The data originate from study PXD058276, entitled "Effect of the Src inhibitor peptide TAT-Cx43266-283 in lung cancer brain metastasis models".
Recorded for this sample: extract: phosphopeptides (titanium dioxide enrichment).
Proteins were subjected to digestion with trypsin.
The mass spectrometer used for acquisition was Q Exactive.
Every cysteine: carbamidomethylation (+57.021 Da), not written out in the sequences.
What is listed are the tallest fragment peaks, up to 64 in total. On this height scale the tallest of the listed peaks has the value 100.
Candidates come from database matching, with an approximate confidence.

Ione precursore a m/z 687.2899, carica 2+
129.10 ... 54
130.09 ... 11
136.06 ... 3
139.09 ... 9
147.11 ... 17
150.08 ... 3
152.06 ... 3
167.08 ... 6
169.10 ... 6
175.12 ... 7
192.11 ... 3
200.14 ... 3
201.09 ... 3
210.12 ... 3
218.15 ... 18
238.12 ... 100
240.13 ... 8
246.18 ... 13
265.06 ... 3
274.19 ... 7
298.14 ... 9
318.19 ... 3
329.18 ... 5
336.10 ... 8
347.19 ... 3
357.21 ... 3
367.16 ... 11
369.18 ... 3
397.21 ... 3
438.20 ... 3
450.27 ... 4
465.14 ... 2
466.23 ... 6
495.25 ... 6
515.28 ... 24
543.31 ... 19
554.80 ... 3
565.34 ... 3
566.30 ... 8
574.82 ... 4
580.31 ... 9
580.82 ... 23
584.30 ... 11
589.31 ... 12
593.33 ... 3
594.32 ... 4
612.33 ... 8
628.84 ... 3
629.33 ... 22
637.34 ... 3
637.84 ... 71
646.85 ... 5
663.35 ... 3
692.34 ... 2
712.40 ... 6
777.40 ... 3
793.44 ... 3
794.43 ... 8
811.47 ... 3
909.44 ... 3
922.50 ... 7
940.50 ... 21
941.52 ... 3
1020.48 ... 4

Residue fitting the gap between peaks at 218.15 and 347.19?
The gap is 129.04, which matches glutamate (E), residue mass 129.04.

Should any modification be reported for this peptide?
Yes, the peptide carries phosphorylation on S1 and phosphorylation on S7.

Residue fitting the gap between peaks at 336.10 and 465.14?
The gap equals 129.04 and corresponds to glutamate (E), which has a residue mass of 129.04.

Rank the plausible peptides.
S[Phospho]PAEVKS[Phospho]PAEAK
Conf.: confident, 99%

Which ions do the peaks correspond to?
147.11 (y1 +K) | 218.15 (y2 +A) | 347.19 (y3 +E) | 515.28 (y5 +PA) | 909.44 (y8 +VKS[Phospho]) | 265.06 (b2 +S[Phospho]P) | 336.10 (b3 +A) | 465.14 (b4 +E) | 129.10 (y1-18) | 130.09 (y1-17) | 200.14 (y2-18) | 329.18 (y3-18) | 584.30 (y6-98) | 712.40 (y7-98) | 811.47 (y8-98) | 940.50 (y9-98) | 1020.48 (y9-18) | 554.80 (y11-98^2+) | 167.08 (b2-98) | 238.12 (b3-98) | 367.16 (b4-98) | 466.23 (b5-98) | 594.32 (b6-98) | 169.10 (int. PA) | 201.09 (int. AE) | 298.14 (int. PAE) | 357.21 (int. EVK) | 369.18 (int. PAEA) | 397.21 (int. PAEV)

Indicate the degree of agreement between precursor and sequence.
The m/z calculates to 687.2911, so the error is -1.8 ppm.

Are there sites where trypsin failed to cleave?
1 in total, after K6.

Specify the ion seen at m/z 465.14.
m/z 465.14 is due to b4, that is, the first 4 residues (SPAE), charge 1+.